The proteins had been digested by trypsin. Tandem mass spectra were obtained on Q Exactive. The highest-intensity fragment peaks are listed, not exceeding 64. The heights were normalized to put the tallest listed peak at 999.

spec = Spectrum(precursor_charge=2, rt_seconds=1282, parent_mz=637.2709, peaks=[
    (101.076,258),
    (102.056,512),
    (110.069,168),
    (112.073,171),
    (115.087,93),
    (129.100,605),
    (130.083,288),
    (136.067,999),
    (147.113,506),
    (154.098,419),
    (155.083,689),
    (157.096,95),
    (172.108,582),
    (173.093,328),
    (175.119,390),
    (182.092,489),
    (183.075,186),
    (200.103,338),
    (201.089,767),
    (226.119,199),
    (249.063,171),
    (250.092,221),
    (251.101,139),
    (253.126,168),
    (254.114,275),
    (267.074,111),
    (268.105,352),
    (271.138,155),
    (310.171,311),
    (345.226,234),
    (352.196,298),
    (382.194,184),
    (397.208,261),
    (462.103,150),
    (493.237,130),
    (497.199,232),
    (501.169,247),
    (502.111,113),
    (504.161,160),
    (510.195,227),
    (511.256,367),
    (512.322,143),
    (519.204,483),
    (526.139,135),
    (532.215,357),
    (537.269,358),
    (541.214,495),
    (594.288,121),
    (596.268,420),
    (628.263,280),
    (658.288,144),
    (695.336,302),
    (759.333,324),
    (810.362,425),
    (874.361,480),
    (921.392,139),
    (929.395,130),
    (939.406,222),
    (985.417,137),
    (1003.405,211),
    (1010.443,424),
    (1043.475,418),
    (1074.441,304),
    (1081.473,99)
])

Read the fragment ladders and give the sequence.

Given a precursor m/z of 637.2709 and a charge of 2+, the neutral mass equals 1272.527 Da.

We read the y series from the C-terminus, starting from water plus a proton (19.018):
y1 147.113: +128.095 = K
y3 397.208: +250.095 = a gap that fits S + Y (order open)
y4 511.256: +114.048 = N
y5 658.288: +147.032 = M(+15.99)
y6 759.333: +101.045 = T
y7 874.361: +115.028 = D
y8 1003.405: +129.044 = E
y9 1074.441: +71.036 = A
What remains between the final y ion and the whole peptide (MH+)? 199.09 = a gap that fits A + Q (order open)

The b series is read from the N-terminus and starts from a proton (1.007):
b2 200.103: +199.096 = a gap that fits A + Q (order open)
b3 271.138: +71.035 = A

So far the sequence reads <199.096>AEDTM[+15.9949]N<250.095>K, with masses in place of the unread parts.

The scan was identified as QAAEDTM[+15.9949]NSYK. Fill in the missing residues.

- QA: calculated 199.096, observed 199.096
- SY: calculated 250.095, observed 250.095
Total: 1272.529 Da calculated, 1272.527 Da from the precursor.

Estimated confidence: confident, 99%
Fragment ions: y1 = 147.11, y3 = 397.21, y4 = 511.26, y5 = 658.29, y6 = 759.33, y7 = 874.36, y8 = 1003.41, y9 = 1074.44, b2 = 200.10, b3 = 271.14, y4-H2O = 493.24, y5-CH4SO = 594.29, y6-CH4SO = 695.34, y7-CH4SO = 810.36, y8-CH4SO = 939.41, y9-CH4SO = 1010.44, y10-CH4SO = 1081.47, b2-H2O = 182.09, b2-NH3 = 183.08, b3-H2O = 253.13, b3-NH3 = 254.11, b5-H2O = 497.20, a2 = 172.11, precursor-H2O++ = 628.26, imm E = 102.06